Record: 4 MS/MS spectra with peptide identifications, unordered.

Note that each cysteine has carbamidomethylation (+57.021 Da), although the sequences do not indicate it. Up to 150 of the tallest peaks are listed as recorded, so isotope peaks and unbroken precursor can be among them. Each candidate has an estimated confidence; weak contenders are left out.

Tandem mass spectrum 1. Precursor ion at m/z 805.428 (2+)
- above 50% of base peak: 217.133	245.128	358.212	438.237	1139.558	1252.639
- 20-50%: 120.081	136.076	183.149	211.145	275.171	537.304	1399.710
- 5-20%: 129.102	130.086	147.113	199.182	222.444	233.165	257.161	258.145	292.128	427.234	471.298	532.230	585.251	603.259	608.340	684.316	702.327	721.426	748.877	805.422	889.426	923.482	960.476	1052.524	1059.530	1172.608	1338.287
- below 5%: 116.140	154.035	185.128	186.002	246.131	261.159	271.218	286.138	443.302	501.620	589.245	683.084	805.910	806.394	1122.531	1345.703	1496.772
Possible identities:
#1 IPFISESDLAVYQK (confidence 0.99)
Monoisotopic mass: 1608.8399 Da; Intensity explained: 86%; Species: Verticillium dahliae
Peaks accounted for:
* 147.11 = y1
* 275.17 = y2
* 438.24 = y3
* 537.30 = y4
* 608.34 = y5
* 721.43 = y6
* 923.48 = y8
* 1052.52 = y9
* 1139.56 = y10
* 1252.64 = y11
* 1399.71 = y12
* 1496.77 = y13
* 748.88 = y13²⁺
* 211.15 = b2
* 358.21 = b3
* 471.30 = b4
* 889.43 = b8
* 1172.61 = b11
* 129.10 = y1-H2O
* 130.09 = y1-NH3
* 257.16 = y2-H2O
* 258.15 = y2-NH3
* 1122.53 = y10-NH3
* 183.15 = a2
* 443.30 = a4
* 805.42 = precursor²⁺
* 185.13 = LA internal
* 217.13 = PF-CO internal
* 233.17 = FI-CO internal
* 245.13 = PF internal
* 261.16 = FI internal
* 292.13 = YQ internal
* 120.08 = F immonium
* 136.08 = Y immonium
* 246.13 = PF internal M+1

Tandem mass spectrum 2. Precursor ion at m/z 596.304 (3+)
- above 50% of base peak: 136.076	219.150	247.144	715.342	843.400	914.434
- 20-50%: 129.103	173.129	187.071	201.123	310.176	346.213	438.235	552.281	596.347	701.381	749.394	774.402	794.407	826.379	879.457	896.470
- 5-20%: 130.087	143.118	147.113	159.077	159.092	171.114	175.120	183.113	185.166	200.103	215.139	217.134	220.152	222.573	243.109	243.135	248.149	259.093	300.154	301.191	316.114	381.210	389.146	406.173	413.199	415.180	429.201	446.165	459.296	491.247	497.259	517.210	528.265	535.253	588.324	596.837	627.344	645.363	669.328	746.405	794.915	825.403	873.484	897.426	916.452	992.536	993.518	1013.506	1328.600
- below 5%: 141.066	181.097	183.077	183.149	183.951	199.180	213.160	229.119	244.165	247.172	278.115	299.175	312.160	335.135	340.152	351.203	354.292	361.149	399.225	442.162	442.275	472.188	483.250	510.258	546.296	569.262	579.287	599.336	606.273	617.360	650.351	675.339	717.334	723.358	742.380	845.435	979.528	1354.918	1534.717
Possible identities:
#1 VFVLGEEVAQYNGAYK (confidence 0.99)
Monoisotopic mass: 1785.8938 Da; Intensity explained: 62%; Species: Verticillium dahliae
Peaks accounted for:
* 147.11 = y1
* 310.18 = y2
* 381.21 = y3
* 438.24 = y4
* 552.28 = y5
* 715.34 = y6
* 843.40 = y7
* 914.43 = y8
* 1013.51 = y9
* 1328.60 = y12
* 247.14 = b2
* 346.21 = b3
* 459.30 = b4
* 645.36 = b6
* 774.40 = b7
* 129.10 = y1-H2O
* 130.09 = y1-NH3
* 535.25 = y5-NH3
* 826.38 = y7-NH3
* 627.34 = b6-H2O
* 219.15 = a2
* 746.41 = a7
* 143.12 = LG-CO internal
* 159.08 = GE-CO internal
* 171.11 = LG internal
* 185.17 = VL-CO internal
* 187.07 = GE internal
* 200.10 = AQ internal
* 201.12 = EV-CO internal
* 213.16 = VL internal
* 229.12 = EV internal
* 243.11 = NGA internal
* 259.09 = EE internal
* 278.12 = YN internal
* 300.15 = LGE internal
* 316.11 = GEE internal
* 335.14 = YNG internal
* 399.23 = VLGE internal
* 406.17 = QYN internal
* 415.18 = GEEV internal
* 429.20 = LGEE internal
* 136.08 = Y immonium
* 220.15 = a2 M+1
* 248.15 = b2 M+1

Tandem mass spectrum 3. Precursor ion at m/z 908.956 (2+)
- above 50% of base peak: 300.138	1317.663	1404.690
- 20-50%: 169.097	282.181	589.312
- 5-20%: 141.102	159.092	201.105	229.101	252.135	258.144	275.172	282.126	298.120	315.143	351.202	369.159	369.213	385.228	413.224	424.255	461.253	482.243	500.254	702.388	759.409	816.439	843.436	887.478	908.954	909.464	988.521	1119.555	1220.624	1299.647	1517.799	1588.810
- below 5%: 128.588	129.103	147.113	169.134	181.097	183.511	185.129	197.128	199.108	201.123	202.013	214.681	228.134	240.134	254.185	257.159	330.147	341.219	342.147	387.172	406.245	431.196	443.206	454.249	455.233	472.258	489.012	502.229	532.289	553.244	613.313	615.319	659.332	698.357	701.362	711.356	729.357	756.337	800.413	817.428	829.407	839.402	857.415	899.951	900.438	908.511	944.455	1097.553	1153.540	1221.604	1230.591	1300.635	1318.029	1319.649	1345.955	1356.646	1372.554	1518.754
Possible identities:
#1 MPALSPTMTAGGIGAWQK (confidence 0.99)
Monoisotopic mass: 1815.9012 Da; Intensity explained: 82%; Species: Verticillium dahliae
Peaks accounted for:
* 147.11 = y1
* 275.17 = y2
* 461.25 = y3
* 532.29 = y4
* 589.31 = y5
* 702.39 = y6
* 759.41 = y7
* 816.44 = y8
* 887.48 = y9
* 988.52 = y10
* 1119.56 = y11
* 1220.62 = y12
* 1317.66 = y13
* 659.33 = y13²⁺
* 1404.69 = y14
* 1517.80 = y15
* 1588.81 = y16
* 843.44 = y17²⁺
* 229.10 = b2
* 300.14 = b3
* 413.22 = b4
* 500.25 = b5
* 698.36 = b7
* 829.41 = b8
* 1356.65 = b15
* 129.10 = y1-H2O
* 257.16 = y2-H2O
* 258.14 = y2-NH3
* 1299.65 = y13-H2O
* 282.13 = b3-H2O
* 482.24 = b5-H2O
* 201.11 = a2
* 385.23 = a4
* 472.26 = a5
* 899.95 = precursor-H2O²⁺
* 900.44 = precursor-NH3²⁺
* 908.95 = precursor²⁺
* 141.10 = PA-CO internal
* 169.10 = PA internal
* 181.10 = PT-H2O internal
* 185.13 = AL internal
* 199.11 = PT internal
* 201.12 = LS internal
* 228.13 = GGI internal
* 282.18 = PAL internal
* 315.14 = WQ internal
* 330.15 = PTM internal
* 369.21 = PALS internal
* 431.20 = PTMT internal
* 443.21 = GAWQ internal
* 159.09 = W immonium

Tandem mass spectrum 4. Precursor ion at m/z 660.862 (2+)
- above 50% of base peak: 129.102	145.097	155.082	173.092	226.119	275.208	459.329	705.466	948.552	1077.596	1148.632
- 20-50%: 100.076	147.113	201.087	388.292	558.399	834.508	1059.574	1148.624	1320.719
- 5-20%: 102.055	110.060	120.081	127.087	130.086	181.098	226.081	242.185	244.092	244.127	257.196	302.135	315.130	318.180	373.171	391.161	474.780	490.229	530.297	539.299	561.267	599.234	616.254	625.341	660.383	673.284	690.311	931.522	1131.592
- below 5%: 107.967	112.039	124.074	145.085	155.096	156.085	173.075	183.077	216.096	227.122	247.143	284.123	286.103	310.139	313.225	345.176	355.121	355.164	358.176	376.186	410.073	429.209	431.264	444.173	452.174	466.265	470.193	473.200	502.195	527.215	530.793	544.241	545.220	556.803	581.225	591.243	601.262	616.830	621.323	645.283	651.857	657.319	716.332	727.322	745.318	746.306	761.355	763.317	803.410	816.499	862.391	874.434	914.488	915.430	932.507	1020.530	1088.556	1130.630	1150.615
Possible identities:
#1 ATAENEFVALKK (confidence 0.90)
Monoisotopic mass: 1319.7085 Da; Intensity explained: 86%
Peaks accounted for:
* 147.11 = y1
* 275.21 = y2
* 388.29 = y3
* 459.33 = y4
* 558.40 = y5
* 705.47 = y6
* 834.51 = y7
* 948.55 = y8
* 474.78 = y8²⁺
* 1077.60 = y9
* 539.30 = y9²⁺
* 1148.63 = y10
* 625.34 = y11²⁺
* 173.09 = b2
* 244.13 = b3
* 373.17 = b4
* 616.25 = b6
* 763.32 = b7
* 862.39 = b8
* 129.10 = y1-H2O
* 130.09 = y1-NH3
* 257.20 = y2-H2O
* 816.50 = y7-H2O
* 931.52 = y8-NH3
* 466.27 = y8-NH3²⁺
* 1059.57 = y9-H2O
* 530.30 = y9-H2O²⁺
* 1130.63 = y10-H2O
* 1131.59 = y10-NH3
* 616.83 = y11-NH3²⁺
* 155.08 = b2-H2O
* 226.12 = b3-H2O
* 355.16 = b4-H2O
* 470.19 = b5-NH3
* 599.23 = b6-NH3
* 745.32 = b7-H2O
* 746.31 = b7-NH3
* 915.43 = b9-H2O
* 145.10 = a2
* 345.18 = a4
* 651.86 = precursor-H2O²⁺
* 1320.72 = precursor
* 183.08 = AE-H2O internal
* 201.09 = AE internal
* 216.10 = EN-CO internal
* 226.08 = EN-H2O internal
* 242.19 = LK internal
* 244.09 = EN internal
* 247.14 = FV internal
* 284.12 = TAE-H2O internal
* 302.14 = TAE internal
* 313.23 = ALK internal
* 315.13 = AEN internal
* 318.18 = FVA internal
* 358.18 = EFV-H2O internal
* 376.19 = EFV internal
* 391.16 = NEF internal
* 431.26 = FVAL internal
* 444.17 = AENE internal
* 490.23 = NEFV internal
* 102.06 = E immonium
* 120.08 = F immonium
* 156.09 = b2-H2O M+1
* 227.12 = b3-H2O M+1

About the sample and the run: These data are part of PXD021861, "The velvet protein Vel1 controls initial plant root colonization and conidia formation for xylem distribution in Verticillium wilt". The analysed material came from Verticillium dahliae JR2. Proteins were subjected to digestion with trypsin. Measured on Q Exactive HF. Fragments with a clear isotope pattern were recalculated as singly charged ions.